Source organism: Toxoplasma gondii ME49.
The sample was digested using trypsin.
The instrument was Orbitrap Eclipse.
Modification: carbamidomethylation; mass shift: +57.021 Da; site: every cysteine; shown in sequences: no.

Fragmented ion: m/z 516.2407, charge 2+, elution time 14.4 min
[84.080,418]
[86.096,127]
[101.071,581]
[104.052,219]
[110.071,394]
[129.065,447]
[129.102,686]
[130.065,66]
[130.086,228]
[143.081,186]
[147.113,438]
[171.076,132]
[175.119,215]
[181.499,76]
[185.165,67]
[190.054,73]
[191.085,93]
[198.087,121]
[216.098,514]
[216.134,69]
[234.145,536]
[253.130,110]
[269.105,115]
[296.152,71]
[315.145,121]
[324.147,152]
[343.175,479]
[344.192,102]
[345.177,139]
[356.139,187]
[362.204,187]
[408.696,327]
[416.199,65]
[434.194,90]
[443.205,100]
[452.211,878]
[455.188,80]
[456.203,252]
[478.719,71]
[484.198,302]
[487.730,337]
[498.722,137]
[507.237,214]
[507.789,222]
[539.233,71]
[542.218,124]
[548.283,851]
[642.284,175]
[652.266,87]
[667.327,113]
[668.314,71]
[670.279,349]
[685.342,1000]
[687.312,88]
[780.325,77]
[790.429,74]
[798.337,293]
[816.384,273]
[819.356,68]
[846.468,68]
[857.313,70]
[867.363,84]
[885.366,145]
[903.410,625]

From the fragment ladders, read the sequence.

Precursor m/z 516.2407 at 2+ works out to 1030.467 Da neutral mass.

y-ion series, C-terminus onward, starting at 19.018 (water plus a proton):
y1 147.113: +128.095 = K
y2 234.145: +87.032 = S
y3 362.204: +128.059 = Q
y4 548.283: +186.079 = W
y5 685.342: +137.059 = H
y6 816.384: +131.042 = M
y7 903.410: +87.026 = S
Delta mass, final y ion to intact peptide (MH+): 128.06 = a gap that could be Q, or A + G

b ladder, starting at 1.007 for a proton, read from the N-terminus:
b? 129.065: +128.058 = a gap that could be Q, or A + G
b? 216.098: +87.033 = S
b? 484.198: +268.100 = a gap that could be H + M
b? 670.279: +186.081 = W
b? 798.337: +128.058 = Q
b? 885.366: +87.029 = S
From: last b ion; to: whole peptide (MH+ - H2O); difference: 128.10 = K

That gives (128.058 Da)SMHWQSK; these steps do not settle the rest.

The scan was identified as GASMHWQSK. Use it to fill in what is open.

128.058 Da is GA, whose residues add up to 128.059.
Total: 1030.465 Da calculated, 1030.467 Da from the precursor.

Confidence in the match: 99%
Peak identities:
immonium K-NH3 84.08
a2 101.07
immonium M 104.05
immonium H 110.07
b2 129.07
y1-H2O 129.10
y1-NH3 130.09
y1 147.11
b3-H2O 198.09
b3 216.10
y2-H2O 216.13
y2 234.15
int(MH) 269.11
int(HW-CO) 296.15
int(WQ) 315.15
int(HW) 324.15
y5 2+ 343.18
y3-H2O 344.19
y3-NH3 345.18
int(SMH) 356.14
y3 362.20
y6 2+ 408.70
y7-H2O 2+ 443.21
y7 2+ 452.21
int(MHW) 455.19
a5 456.20
y8-H2O 2+ 478.72
b5 484.20
y8 2+ 487.73
parent-H2O 2+ 507.24
int(HWQS) 539.23
int(SMHW) 542.22
y4 548.28
a6 642.28
b6-H2O 652.27
y5-H2O 667.33
y5-NH3 668.31
b6 670.28
y5 685.34
b7-H2O 780.33
b7 798.34
y6 816.38
b8-H2O 867.36
b8 885.37
y7 903.41